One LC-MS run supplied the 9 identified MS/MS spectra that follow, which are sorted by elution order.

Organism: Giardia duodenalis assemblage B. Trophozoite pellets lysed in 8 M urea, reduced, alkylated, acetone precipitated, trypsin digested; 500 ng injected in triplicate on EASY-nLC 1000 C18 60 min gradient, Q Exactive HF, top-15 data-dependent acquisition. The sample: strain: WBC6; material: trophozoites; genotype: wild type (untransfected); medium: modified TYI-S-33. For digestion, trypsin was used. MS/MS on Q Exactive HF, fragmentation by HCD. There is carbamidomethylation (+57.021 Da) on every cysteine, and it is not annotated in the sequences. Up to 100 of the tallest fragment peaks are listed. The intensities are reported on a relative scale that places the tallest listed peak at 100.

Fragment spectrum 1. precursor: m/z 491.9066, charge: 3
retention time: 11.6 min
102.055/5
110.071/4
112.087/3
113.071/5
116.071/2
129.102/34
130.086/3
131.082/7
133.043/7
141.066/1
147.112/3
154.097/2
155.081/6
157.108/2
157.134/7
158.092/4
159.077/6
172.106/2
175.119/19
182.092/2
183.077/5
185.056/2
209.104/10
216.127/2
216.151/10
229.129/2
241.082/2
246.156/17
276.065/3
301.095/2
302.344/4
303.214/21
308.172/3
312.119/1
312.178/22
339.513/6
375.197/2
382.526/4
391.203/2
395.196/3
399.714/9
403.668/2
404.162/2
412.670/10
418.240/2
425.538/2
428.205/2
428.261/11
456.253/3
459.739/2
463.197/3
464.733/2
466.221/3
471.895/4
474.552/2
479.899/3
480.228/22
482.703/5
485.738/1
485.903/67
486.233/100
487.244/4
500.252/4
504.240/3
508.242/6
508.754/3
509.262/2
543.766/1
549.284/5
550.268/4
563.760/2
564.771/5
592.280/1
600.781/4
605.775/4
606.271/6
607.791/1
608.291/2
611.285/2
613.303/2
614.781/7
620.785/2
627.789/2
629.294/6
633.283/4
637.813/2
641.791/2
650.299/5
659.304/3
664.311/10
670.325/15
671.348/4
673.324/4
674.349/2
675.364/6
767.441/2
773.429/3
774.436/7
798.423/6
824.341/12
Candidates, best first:
1. QAEEARREEEAR [99%]
Annotated peaks: Imm-E at 102.06; Imm-R-NH3 at 112.09; y1-H2O at 157.11; y1-NH3 at 158.09; a2 at 172.11; y1 at 175.12; b2-H2O at 182.09; b2-NH3 at 183.08; y2-NH3 at 229.13; y2 at 246.16; b3-NH3 at 312.12; y3 at 375.20; y9+++ at 382.53; y6++ at 395.20; y10+++ at 425.54; y7-NH3++ at 464.73; b8++ at 485.74; precursor-H2O+++ at 485.90; precursor-NH3+++ at 486.23; y8-NH3++ at 500.25; y4 at 504.24; y9-NH3++ at 564.77; b10-H2O++ at 605.78; b10-NH3++ at 606.27; b10++ at 614.78; y10-NH3++ at 629.29; y5 at 633.28; y10++ at 637.81; b11-NH3++ at 641.79; b11++ at 650.30; y11++ at 673.32

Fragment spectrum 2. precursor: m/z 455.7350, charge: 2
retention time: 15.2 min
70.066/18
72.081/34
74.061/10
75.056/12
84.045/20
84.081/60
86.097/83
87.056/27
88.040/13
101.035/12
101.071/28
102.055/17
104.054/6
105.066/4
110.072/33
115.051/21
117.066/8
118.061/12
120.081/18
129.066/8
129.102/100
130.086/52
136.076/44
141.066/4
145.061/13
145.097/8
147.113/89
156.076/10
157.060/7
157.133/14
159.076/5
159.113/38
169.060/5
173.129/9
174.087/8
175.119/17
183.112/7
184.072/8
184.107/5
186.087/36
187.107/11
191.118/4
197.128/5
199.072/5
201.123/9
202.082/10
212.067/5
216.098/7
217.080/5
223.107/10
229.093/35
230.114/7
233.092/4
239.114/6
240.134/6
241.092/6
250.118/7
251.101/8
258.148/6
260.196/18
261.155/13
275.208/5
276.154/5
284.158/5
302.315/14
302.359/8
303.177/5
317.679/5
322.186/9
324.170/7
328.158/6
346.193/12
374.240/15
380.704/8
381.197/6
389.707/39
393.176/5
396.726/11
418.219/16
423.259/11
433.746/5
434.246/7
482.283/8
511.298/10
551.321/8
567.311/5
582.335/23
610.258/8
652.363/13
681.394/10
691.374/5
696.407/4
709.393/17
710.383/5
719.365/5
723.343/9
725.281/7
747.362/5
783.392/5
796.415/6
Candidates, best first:
1. GGSGTQYIK [99%]
Annotated peaks: Imm-T at 74.06; Imm-Q-NH3 at 84.05; Imm-K-NH3 at 84.08; Imm-L/I at 86.10; a2 at 87.06; Imm-Q at 101.07; b2 at 115.05; y1-H2O at 129.10; y1-NH3 at 130.09; Imm-Y at 136.08; y1 at 147.11; a3 at 174.09; b3-H2O at 184.07; b3 at 202.08; b4-H2O at 241.09; y2 at 260.20; y5-H2O++ at 317.68; y6-H2O++ at 346.19; y7-H2O++ at 389.71; int. TQY at 393.18; y8-H2O++ at 418.22; y3 at 423.26; y4 at 551.32; y5 at 652.36; y6-H2O at 691.37; y6 at 709.39; y7 at 796.42

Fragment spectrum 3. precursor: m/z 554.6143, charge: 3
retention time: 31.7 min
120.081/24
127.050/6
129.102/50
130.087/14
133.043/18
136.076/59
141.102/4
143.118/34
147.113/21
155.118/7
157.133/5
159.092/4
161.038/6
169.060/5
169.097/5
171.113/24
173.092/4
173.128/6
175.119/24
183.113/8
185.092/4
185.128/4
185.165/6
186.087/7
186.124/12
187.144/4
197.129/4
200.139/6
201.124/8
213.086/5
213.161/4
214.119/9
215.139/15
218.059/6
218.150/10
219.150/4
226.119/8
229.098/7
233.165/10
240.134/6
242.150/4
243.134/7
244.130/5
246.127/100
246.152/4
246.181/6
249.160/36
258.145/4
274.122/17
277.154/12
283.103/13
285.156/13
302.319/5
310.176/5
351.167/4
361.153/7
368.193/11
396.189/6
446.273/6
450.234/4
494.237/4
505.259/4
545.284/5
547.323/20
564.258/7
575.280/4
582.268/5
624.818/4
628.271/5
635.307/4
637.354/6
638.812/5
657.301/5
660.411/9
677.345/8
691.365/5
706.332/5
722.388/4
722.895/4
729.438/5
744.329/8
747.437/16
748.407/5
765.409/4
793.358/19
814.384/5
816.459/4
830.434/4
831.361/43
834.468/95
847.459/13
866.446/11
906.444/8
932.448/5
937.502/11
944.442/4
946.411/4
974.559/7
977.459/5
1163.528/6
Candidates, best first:
1. EGNIVDKISSDDLEK [90%]
Annotated peaks: y1-H2O at 129.10; y1-NH3 at 130.09; y1 at 147.11; b2-H2O at 169.06; y2-H2O at 258.15; b3-H2O at 283.10; b4-H2O at 396.19; y10++ at 575.28; y11++ at 624.82; y6 at 706.33; y7 at 793.36; y8 at 906.44

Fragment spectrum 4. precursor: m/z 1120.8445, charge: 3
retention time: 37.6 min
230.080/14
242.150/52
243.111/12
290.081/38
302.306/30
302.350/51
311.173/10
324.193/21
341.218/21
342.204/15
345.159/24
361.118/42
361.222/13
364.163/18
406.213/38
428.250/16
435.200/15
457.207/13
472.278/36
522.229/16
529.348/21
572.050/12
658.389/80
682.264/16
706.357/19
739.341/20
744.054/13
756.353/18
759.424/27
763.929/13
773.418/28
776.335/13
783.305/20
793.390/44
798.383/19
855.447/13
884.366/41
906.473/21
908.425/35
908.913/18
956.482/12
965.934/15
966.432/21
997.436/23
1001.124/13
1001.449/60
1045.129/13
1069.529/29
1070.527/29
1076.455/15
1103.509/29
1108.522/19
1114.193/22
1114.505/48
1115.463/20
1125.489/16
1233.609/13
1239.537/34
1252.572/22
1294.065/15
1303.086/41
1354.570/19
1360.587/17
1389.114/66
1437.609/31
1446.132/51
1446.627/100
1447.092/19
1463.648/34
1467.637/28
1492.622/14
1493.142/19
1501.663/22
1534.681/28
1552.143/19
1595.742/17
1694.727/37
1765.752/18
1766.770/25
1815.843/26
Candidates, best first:
1. EVLQNGDTCQTLADGYKLDNGALTTCSAGCK [99%]
Annotated peaks: int. GAL at 242.15; b3-H2O at 324.19; int. VLQ at 341.22; b3 at 342.20; y3 at 364.16; y4 at 435.20; y5 at 522.23; y6 at 682.26; b7 at 756.35; y7 at 783.31; y15++ at 798.38; y8 at 884.37; y17++ at 908.43; y18++ at 965.93; y18++ isotope at 966.43; y9 at 997.44; y19++ at 1001.45; y21++ at 1108.52; y11 at 1125.49; y12 at 1239.54; y23++ at 1252.57; y24-H2O++ at 1294.07; y24++ at 1303.09; y13 at 1354.57; y25++ at 1360.59; y26++ at 1389.11; y27-NH3++ at 1437.61; y27++ at 1446.13; y27++ isotope at 1446.63; b27++ at 1463.65; y14 at 1467.64; y28-NH3++ at 1501.66; y15 at 1595.74; b16 at 1765.75; b16 isotope at 1766.77; y17 at 1815.84

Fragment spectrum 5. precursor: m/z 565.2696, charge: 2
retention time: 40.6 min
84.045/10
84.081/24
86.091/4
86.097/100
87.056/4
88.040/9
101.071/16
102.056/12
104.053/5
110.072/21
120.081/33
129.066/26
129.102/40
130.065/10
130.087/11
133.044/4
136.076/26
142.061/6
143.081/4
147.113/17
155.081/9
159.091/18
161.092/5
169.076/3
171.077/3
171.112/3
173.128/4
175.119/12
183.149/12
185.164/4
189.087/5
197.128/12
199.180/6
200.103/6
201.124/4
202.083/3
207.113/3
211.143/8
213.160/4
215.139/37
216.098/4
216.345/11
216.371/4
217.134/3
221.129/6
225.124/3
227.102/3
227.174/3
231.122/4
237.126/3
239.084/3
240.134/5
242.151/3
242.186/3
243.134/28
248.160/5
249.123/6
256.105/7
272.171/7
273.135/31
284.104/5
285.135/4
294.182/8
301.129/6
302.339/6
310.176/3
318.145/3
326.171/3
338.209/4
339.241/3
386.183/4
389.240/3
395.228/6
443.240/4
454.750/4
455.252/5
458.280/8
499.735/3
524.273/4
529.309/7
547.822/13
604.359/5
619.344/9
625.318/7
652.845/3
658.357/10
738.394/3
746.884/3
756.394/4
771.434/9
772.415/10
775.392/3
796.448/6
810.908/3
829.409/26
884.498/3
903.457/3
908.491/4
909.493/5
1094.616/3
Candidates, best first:
1. NWGFTEFTK [99%]
Annotated peaks: Imm-E-H2O at 84.05; Imm-K-NH3 at 84.08; a1 at 87.06; Imm-E at 102.06; Imm-F at 120.08; y1-H2O at 129.10; y1-NH3 at 130.09; y1 at 147.11; Imm-W at 159.09; y2 at 248.16; a2 at 273.14; b2-NH3 at 284.10; b2 at 301.13; y3 at 395.23; y8-NH3++ at 499.74; y4 at 524.27; y5 at 625.32; y7 at 829.41
Probable second peptide in the scan: AGASTFTFHIEAPSVR (3+), giving b2 at 129.07; y1 at 175.12; b3 at 200.10; y5 at 529.31; y7 at 771.43; y8 at 908.49

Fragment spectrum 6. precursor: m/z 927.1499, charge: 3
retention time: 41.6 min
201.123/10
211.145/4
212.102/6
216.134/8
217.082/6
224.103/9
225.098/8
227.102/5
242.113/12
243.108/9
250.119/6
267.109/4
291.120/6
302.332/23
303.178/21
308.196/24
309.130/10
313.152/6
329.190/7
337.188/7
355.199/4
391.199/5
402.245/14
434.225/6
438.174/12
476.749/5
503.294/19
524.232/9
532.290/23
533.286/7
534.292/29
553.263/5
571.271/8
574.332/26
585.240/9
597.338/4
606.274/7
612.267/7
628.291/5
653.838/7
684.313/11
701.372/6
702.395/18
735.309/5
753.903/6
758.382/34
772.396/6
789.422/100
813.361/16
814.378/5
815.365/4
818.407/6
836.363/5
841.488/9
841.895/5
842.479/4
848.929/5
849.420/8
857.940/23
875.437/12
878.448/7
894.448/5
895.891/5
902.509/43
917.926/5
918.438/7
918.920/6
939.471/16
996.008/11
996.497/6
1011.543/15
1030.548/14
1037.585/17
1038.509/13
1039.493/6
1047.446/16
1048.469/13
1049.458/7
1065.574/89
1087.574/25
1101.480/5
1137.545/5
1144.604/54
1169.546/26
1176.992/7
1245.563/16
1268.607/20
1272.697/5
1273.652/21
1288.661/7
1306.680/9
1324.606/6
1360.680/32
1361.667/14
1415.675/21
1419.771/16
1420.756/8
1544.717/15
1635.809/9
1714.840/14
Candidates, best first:
1. SHPPIPEPPLPGSLSEGGQISQATVQR [99%]
Annotated peaks: int. SL at 201.12; int. PI at 211.15; int. SE at 217.08; int. PGS-H2O at 224.10; b2 at 225.10; int. PE at 227.10; int. PGS at 242.11; int. GGQ at 243.11; y2 at 303.18; int. PPI at 308.20; int. LPGS at 355.20; y3 at 402.25; b9++ at 476.75; y4 at 503.29; b5 at 532.29; b10++ at 533.29; int. PPIPE at 534.29; int. PGSLSE at 571.27; y5 at 574.33; b13++ at 653.84; b14-H2O++ at 701.37; y6 at 702.40; b15++ at 753.90; b7 at 758.38; y7-NH3 at 772.40; y7 at 789.42; y17-H2O++ at 848.93; y17-NH3++ at 849.42; y17++ at 857.94; b18++ at 875.44; y8 at 902.51; b19++ at 939.47; b20++ at 996.01; y20++ at 1011.54; y9 at 1030.55; b10 at 1065.57; y10 at 1087.57; y11 at 1144.60; y12 at 1273.65; b13-H2O at 1288.66; b13 at 1306.68; y13 at 1360.68; b14 at 1419.77

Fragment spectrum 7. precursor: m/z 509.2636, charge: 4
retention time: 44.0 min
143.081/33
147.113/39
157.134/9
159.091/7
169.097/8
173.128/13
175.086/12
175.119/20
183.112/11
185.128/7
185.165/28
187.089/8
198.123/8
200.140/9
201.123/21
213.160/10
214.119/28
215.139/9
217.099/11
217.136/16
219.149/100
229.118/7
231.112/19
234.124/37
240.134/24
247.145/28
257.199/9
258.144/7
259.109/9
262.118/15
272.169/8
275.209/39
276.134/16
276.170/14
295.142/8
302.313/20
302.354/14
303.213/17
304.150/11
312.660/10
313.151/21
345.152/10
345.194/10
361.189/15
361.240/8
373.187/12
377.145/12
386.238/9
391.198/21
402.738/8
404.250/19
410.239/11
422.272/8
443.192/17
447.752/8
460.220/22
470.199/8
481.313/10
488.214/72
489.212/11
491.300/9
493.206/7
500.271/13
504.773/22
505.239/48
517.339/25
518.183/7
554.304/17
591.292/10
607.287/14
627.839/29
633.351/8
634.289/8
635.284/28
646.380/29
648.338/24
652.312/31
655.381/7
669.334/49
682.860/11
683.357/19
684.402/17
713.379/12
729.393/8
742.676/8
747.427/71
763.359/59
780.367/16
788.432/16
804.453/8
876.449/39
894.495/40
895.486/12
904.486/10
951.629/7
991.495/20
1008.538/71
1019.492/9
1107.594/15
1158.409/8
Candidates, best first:
1. KFDNFQFVNFTEIEKK [99%]
Annotated peaks: y1 at 147.11; y2-H2O at 257.20; y2 at 275.21; b2 at 276.17; int. FVN at 361.19; b3-H2O at 373.19; int. FDN at 377.15; y3-H2O at 386.24; b3 at 391.20; y3 at 404.25; y7++ at 447.75; b4-NH3 at 488.21; int. EIEK at 500.27; y8++ at 504.77; b4 at 505.24; y4 at 517.34; y9++ at 554.30; y10++ at 627.84; b5-H2O at 634.29; b5-NH3 at 635.28; y5 at 646.38; b5 at 652.31; y11-H2O++ at 682.86; y11-NH3++ at 683.36; y6 at 747.43; b6 at 780.37; y7 at 894.50; y8-NH3 at 991.50; y8 at 1008.54; y9 at 1107.59

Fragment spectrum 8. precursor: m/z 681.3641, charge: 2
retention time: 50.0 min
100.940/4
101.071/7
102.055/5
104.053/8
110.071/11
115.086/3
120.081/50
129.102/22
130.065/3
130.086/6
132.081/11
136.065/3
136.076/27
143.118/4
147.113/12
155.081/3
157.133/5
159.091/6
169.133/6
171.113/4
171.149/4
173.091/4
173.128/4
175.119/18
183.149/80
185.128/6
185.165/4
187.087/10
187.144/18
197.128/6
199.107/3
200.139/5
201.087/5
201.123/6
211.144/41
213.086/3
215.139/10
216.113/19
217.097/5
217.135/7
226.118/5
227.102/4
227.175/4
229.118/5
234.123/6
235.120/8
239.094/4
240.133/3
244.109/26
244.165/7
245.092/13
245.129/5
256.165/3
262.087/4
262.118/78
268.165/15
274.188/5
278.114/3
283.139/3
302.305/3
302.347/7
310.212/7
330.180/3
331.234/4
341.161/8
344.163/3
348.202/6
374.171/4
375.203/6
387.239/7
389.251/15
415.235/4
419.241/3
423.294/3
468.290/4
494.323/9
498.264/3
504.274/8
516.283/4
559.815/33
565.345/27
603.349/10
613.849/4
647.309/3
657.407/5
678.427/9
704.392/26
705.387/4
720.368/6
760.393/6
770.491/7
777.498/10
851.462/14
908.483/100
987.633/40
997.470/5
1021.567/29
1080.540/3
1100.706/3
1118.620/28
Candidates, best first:
1. GWPLGFTVDTIR [99%]
Annotated peaks: Imm-F at 120.08; Imm-W at 159.09; y1 at 175.12; a2 at 216.11; b2 at 244.11; int. PLG at 268.17; b3 at 341.16; y3 at 389.25; int. PLGF at 415.24; y4 at 504.27; int. PLGFT at 516.28; y10++ at 559.82; y5 at 603.35; y6 at 704.39; y7 at 851.46; y8 at 908.48; y9 at 1021.57; y10 at 1118.62
Probable second peptide in the scan: FNLPLVLPHIAK (2+), giving y1 at 147.11; b2 at 262.12; y3 at 331.23; b3 at 375.20; y4 at 468.29; y5 at 565.35; y6 at 678.43; y7 at 777.50; y9 at 987.63

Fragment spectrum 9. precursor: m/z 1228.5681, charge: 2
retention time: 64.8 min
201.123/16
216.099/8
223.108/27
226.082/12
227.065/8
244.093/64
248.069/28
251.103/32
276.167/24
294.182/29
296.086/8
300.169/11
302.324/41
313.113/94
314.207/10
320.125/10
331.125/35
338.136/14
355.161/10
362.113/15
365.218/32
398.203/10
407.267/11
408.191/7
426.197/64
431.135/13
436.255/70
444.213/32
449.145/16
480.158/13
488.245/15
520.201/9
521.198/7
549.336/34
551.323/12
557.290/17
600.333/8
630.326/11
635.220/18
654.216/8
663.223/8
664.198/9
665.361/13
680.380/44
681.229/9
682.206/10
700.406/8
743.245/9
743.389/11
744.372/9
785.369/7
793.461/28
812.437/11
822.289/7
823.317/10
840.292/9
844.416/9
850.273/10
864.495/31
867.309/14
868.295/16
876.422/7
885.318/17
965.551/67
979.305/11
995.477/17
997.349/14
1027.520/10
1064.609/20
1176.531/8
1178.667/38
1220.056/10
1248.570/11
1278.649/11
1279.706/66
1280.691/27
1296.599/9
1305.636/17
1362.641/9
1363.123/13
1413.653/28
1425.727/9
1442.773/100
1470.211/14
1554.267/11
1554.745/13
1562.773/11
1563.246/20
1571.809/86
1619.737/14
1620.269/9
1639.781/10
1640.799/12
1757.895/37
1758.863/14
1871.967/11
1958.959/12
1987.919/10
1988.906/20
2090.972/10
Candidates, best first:
1. SYSCSNWEYTNVTALMIAAFK [99%]
Annotated peaks: int. VT at 201.12; int. TN at 216.10; a2 at 223.11; int. SC at 248.07; b2 at 251.10; y2 at 294.18; b3-H2O at 320.13; b3 at 338.14; int. CSN at 362.11; y3 at 365.22; y4 at 436.26; int. SCSN at 449.15; b4-H2O at 480.16; y5 at 549.34; y6 at 680.38; b6-H2O at 681.23; b6-NH3 at 682.21; y7 at 793.46; y8 at 864.50; b7-H2O at 867.31; b7-NH3 at 868.30; b7 at 885.32; y9 at 965.55; b8-NH3 at 997.35; y10 at 1064.61; y20-NH3++ at 1176.53; y11 at 1178.67; precursor-NH3++ at 1220.06; y12 at 1279.71; y13-NH3 at 1425.73; y13 at 1442.77; y14 at 1571.81; y15 at 1757.90; y16 at 1871.97; y17 at 1958.96